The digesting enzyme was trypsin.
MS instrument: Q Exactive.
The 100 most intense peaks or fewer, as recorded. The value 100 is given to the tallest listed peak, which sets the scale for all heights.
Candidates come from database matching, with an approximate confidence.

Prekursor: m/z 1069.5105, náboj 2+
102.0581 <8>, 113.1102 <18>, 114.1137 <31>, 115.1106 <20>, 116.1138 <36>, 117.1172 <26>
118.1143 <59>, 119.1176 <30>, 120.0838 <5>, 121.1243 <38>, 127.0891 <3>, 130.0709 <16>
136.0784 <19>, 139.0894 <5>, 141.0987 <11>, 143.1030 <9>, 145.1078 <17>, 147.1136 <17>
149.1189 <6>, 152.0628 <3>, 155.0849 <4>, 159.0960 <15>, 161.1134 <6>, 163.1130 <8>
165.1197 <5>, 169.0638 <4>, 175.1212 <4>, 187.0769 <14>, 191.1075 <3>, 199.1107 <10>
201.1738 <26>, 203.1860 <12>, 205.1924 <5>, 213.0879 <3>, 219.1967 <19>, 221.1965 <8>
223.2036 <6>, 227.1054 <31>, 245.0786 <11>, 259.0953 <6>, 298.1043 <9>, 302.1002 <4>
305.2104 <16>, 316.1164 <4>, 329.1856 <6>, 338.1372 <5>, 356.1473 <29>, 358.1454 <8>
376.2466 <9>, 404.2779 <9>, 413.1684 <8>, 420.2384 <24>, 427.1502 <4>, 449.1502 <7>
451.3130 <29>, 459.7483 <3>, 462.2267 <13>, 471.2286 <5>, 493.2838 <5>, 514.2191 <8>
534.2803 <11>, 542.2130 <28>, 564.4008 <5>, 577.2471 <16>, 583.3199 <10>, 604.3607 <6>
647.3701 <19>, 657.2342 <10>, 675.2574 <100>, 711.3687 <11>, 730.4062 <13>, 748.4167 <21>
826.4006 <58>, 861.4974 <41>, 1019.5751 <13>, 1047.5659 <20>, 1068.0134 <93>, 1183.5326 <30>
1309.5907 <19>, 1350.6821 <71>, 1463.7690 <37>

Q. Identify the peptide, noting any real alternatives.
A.
1. (+304.21)-DNLTLWTSDIPEEGED [confident]

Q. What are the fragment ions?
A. 449.1502 is y4, 420.2384 is b1, 534.2803 is b2, 647.3701 is b3, 748.4167 is b4, 861.4974 is b5, 1047.5659 is b6, 1350.6821 is b9, 1463.7690 is b10, 245.0786 is y2-H2O, 302.1002 is y3-H2O, 657.2342 is y6-H2O, 730.4062 is b4-H2O, 1019.5751 is a6, 338.1372 is internal PEE-H2O, 356.1473 is internal PEE, 413.1684 is internal PEEG, 305.2104 is tag ion, 113.1102 is tag reporter, 114.1137 is tag reporter, 115.1106 is tag reporter, 116.1138 is tag reporter, 117.1172 is tag reporter, 118.1143 is tag reporter, 119.1176 is tag reporter

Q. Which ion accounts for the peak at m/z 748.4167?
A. It is b4 at m/z 748.4167: the first 4 residues (DNLT), charge 1+.

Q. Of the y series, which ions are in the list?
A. y4.

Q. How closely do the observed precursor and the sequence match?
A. Calculation gives m/z 1069.5076, hence an error of +2.7 ppm.

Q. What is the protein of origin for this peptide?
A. Putative 14-3-3 protein (Lalb_Chr01g0005981, A0A6A4R5N4, Lupinus albus), residues 226 to 241 (not unique: other genes encoding it, 1).